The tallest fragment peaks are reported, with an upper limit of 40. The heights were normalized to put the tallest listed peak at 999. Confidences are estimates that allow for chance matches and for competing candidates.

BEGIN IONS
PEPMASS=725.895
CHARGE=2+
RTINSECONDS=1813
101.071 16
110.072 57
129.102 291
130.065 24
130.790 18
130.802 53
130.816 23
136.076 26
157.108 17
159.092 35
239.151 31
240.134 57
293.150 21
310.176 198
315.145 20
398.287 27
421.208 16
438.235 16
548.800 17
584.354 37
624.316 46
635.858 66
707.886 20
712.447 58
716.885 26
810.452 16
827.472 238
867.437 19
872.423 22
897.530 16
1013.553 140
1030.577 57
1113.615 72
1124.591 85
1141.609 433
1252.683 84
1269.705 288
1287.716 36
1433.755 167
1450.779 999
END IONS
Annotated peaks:
m/z 310.176: y2 +KY
m/z 438.235: y3 +Q
m/z 624.316: y4 +W
m/z 867.437: y6 +KD
m/z 398.287: b3 +RIK
m/z 584.354: b5 +GE
m/z 712.447: b6 +K
m/z 827.472: b7 +D
m/z 1013.553: b8 +W
m/z 1141.609: b9 +Q
m/z 1269.705: b10 +K
m/z 293.150: y2-NH3
m/z 421.208: y3-NH3
m/z 810.452: b7-NH3
m/z 1124.591: b9-NH3
m/z 1252.683: b10-NH3
m/z 1113.615: a9
m/z 716.885: p-H2O++
m/z 1450.779: p
m/z 315.145: WQ internal
m/z 101.071: Imm-Q
m/z 136.076: Imm-Y
m/z 159.092: Imm-W
Proposed peptide: RIKGEKDWQKY
Reliability: very strong
Mods: none
Formula: C66H103N19O18
Matched intensity: 75%
Bond coverage: 7 of 10
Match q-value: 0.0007
Neutral mass: 1449.775 Da

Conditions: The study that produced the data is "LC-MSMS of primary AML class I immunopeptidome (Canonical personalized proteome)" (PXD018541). Biological source: Homo sapiens. Conditions of this sample: material: leukemic blasts; clinical group: acute myeloid leukemia; extract: MHC class I peptides. Take into account that no protease digestion was applied to these peptides. Acquired on Q Exactive HF.